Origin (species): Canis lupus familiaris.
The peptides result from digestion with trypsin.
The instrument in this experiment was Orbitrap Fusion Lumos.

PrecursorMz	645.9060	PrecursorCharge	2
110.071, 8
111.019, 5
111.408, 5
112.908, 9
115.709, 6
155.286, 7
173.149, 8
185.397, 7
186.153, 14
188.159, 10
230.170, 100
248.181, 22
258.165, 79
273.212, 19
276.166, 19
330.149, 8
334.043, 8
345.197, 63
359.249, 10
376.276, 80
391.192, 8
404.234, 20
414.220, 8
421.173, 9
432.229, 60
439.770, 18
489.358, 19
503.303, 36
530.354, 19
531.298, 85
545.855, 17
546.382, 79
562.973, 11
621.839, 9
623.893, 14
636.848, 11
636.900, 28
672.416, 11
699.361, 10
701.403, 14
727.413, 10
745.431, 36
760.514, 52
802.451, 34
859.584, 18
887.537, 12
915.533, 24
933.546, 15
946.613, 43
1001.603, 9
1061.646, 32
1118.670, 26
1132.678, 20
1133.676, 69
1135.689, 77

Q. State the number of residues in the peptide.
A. Number of residues: 8.

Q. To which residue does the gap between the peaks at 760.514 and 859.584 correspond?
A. Peak-to-peak difference 99.070; matches valine (V), residue mass 99.068.

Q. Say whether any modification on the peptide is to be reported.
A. Yes, record a TMT 6/10/11-plex tag on the N-terminus and a TMT 6/10/11-plex tag on K8.

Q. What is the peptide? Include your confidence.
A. [+229.1629]-DSVLTGLK[+229.1629]
Confidence: near certain

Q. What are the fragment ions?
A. intact tag = 230.170, b(1) = 345.197, y(1)-NH3 = 359.249, y(1) = 376.276, a(2) = 404.234, b(2)-H2O = 414.220, b(2) = 432.229, y(2) = 489.358, a(3) = 503.303, b(3) = 531.298, y(3) = 546.382, precursor-H2O^2+ = 636.900, b(5)-H2O = 727.413, b(5) = 745.431, y(5) = 760.514, b(6) = 802.451, y(6) = 859.584, a(7) = 887.537, b(7) = 915.533, y(7) = 946.613

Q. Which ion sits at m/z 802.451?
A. The ion observed at m/z 802.451 is b(6). It represents the first 6 residues (DSVLTG), charge 1+.

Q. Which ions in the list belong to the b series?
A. b1, b2, b3, b5, b6 and b7.